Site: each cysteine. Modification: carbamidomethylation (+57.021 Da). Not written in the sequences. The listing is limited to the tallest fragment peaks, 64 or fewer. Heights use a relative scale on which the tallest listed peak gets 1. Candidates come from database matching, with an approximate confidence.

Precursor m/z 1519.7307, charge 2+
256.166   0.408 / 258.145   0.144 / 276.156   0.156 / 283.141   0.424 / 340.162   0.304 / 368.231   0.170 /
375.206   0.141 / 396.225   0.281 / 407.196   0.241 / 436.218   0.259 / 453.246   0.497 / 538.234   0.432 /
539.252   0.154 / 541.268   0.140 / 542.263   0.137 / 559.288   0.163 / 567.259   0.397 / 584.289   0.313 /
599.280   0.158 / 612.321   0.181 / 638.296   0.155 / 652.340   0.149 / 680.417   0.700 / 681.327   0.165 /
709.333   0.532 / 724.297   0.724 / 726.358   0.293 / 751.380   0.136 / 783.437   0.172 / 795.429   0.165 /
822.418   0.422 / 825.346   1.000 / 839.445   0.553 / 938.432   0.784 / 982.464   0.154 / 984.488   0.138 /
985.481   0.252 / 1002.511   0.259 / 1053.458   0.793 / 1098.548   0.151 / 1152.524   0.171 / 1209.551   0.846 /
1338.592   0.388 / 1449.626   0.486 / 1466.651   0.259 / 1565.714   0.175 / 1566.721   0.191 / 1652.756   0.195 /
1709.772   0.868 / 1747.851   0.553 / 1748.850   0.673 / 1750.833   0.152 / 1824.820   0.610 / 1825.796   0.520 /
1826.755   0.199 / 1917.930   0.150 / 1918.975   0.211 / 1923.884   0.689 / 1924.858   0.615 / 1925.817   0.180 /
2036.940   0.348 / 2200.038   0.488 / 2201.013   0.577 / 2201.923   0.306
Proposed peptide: AALMGPANIYIVDGSVQEGVDITGEMMEK - 99%
Molecular formula: C130H212N32O45S3 | Precursor mass error: +0.7 ppm | Bond coverage: 21 of 28 | Source protein: phosphoenolpyruvate carboxykinase (GTP) (M513_02015, A0A085MIT4) | Residues: 49-77 | Protein's organism: Trichuris suis
Peaks accounted for:
825.346 y7
1709.772 y16
1209.551 y11
1053.458 y9
938.432 y8
724.297 y6
1923.884 y18
1824.820 y17
839.445 b9
709.333 b8-NH3
2200.038 y20
1449.626 y13-NH3
538.234 y4
283.141 internal PAN
822.418 b9-NH3
256.166 b3
1338.592 y12
2036.940 y19
340.162 internal GPAN
726.358 b8
396.225 internal PANI
1002.511 b10
1466.651 y13
985.481 b10-NH3
407.196 y3
1652.756 y15
1566.721 y14 isotope
612.321 b7
1565.714 y14
1152.524 y10
559.288 internal PANIY
276.156 y2
1098.548 b11-NH3
258.145 y2-H2O
984.488 b10-H2O

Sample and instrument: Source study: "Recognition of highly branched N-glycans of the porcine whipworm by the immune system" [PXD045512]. The sample under study is from Trichuris suis. Proteolysis: trypsin. Analysis was carried out on Q Exactive.